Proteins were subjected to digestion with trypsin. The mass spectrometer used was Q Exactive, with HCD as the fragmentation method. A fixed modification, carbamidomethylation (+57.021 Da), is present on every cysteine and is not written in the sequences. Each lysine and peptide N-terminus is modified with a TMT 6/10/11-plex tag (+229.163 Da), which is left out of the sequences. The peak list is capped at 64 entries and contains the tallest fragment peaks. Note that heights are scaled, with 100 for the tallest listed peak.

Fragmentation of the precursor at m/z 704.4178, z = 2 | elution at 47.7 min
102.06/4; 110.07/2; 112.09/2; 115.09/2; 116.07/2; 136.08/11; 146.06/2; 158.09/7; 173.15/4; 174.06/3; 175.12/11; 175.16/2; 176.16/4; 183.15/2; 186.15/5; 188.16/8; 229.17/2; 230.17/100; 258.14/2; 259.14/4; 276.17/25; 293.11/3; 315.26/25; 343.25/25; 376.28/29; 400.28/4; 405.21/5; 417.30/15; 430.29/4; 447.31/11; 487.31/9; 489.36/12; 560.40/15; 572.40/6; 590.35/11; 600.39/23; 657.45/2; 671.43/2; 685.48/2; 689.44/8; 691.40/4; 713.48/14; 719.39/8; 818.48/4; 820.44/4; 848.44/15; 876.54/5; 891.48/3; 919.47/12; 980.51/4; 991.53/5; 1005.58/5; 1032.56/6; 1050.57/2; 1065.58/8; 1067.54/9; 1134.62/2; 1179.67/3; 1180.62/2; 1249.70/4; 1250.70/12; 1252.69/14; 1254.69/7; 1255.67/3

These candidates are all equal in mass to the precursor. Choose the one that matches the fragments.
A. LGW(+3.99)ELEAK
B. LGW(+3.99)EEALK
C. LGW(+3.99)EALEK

Candidate B, LGW(+3.99)EEALK. Matches (b and y ions) = 10 for A, 13 for B and 9 for C.

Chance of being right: 90%
Annotation:
376.28	y1
489.36	y2
560.40	y3
689.44	y4
818.48	y5
1065.58	y7
343.25	b1
400.28	b2
590.35	b3
719.39	b4
848.44	b5
919.47	b6
1032.56	b7
671.43	y4-H2O
991.53	y6-NH3
315.26	a1
691.40	a4
820.44	a5
891.48	a6
102.06	imm. E
230.17	intact tag